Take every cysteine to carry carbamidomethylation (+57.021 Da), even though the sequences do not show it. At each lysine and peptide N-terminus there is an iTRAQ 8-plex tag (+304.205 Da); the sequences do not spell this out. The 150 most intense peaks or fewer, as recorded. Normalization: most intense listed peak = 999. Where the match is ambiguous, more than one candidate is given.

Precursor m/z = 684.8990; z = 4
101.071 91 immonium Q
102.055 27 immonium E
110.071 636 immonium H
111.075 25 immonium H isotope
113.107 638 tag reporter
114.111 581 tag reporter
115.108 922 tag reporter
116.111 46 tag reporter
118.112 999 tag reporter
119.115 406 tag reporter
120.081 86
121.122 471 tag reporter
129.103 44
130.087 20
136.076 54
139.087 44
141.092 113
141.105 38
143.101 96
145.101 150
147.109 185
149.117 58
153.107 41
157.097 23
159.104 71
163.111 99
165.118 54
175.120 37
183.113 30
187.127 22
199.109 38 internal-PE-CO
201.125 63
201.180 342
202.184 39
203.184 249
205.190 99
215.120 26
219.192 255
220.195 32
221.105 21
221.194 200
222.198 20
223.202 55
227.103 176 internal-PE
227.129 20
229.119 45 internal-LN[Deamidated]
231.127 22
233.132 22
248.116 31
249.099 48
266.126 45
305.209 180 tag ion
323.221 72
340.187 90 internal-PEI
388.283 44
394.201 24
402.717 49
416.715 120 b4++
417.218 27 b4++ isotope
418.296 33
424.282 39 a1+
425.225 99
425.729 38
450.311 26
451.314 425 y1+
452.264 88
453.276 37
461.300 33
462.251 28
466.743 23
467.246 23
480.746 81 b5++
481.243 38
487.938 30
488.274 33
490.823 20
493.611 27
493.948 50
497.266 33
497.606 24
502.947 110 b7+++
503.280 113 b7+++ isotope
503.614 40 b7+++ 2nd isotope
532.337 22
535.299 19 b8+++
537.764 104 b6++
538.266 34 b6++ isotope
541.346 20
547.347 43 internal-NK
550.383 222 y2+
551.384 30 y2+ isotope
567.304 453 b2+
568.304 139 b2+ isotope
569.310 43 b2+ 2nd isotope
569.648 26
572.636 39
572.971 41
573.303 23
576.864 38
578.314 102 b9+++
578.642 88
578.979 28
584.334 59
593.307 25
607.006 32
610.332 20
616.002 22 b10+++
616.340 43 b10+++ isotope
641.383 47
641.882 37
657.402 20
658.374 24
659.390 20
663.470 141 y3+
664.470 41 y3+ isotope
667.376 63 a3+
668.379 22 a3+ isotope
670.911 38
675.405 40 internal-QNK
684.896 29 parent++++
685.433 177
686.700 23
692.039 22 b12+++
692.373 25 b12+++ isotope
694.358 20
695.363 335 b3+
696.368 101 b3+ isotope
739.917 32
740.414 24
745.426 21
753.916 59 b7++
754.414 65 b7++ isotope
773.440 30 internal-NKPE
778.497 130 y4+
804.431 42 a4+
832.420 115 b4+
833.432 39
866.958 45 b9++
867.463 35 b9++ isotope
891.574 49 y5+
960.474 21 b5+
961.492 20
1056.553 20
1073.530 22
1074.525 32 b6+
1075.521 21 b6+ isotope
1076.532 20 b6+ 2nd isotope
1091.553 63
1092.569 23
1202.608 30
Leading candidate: FDQHQNKPEILN[Deamidated]LVK
Confidence: 99%
Modifications: deamidation on N12
Formula: C103[13C]21H202N31[15N]3O34
Theoretical neutral mass: 2735.5738 Da
Error: -2.5 ppm
Intensity explained: 65%
Bond coverage: 13 of 14
Residues the ladder does not order: F1-D2

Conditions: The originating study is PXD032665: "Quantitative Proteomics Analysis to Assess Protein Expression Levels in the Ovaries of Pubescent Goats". Sampled organism(s): Capra hircus. Experimental condition: strain: Anhui white goat; material: ovary; itraq mix: prepubertal and pubertal ovaries. The peptides result from digestion with trypsin. The mass spectrometer used for acquisition was Q Exactive HF.